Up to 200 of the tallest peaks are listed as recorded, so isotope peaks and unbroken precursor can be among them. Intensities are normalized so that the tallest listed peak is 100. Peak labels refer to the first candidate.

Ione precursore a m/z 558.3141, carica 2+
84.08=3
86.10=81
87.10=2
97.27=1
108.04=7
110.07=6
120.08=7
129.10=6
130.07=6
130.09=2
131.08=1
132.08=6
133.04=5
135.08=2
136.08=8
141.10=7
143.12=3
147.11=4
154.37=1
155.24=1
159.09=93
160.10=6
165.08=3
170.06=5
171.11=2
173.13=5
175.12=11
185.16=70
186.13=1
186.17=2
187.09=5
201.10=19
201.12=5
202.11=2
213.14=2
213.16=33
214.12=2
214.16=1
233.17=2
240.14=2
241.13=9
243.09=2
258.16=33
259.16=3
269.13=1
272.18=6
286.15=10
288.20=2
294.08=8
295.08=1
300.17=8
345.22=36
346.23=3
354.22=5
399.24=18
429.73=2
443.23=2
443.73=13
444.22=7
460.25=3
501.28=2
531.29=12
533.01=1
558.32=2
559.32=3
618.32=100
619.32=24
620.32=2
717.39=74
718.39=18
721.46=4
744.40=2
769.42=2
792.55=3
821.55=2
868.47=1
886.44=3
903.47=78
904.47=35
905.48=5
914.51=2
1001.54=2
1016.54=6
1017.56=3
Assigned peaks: 175.12 y1, 288.20 y2, 345.22 y3, 460.25 y4, 531.29 y5, 618.32 y6, 717.39 y7, 903.47 y8, 1016.54 y9, 213.16 b2, 399.24 b3, 443.23 y4-17, 886.44 y8-17, 443.73 y8-17^2+, 185.16 a2, 143.12 GL-28 internal, 171.11 GL internal, 258.16 WV-28 internal, 272.18 LW-28 internal, 286.15 WV internal, 300.17 LW internal, 444.22 WVSA internal, 86.10 immonium L/I, 159.09 immonium W, 87.10 immonium L/I M+1, 160.10 immonium W M+1, 186.17 a2 M+1, 214.16 b2 M+1, 259.16 WV-28 internal M+1, 346.23 y3 M+1, 619.32 y6 M+1, 620.32 y6 M+2, 718.39 y7 M+1, 904.47 y8 M+1, 905.48 y8 M+2
Putative IDs:
#1 VLWVSADGLR [0.99]
Molecular formula: C51H82N14O14; Monoisotopic mass: 1114.6135 Da; Share of listed intensity explained: 81%; Backbone bonds with an ion: 9 of 9; Order taken from the database: none

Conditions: The sample derives from Homo sapiens. Conditions of this sample: run type: fraction series; strain: MHCC97H; material: cells; health: hepatocellular carcinoma; method: Q Exactive, data-dependent LC-MS/MS; fraction: fraction 15. For these spectra the fragmentation method was HCD.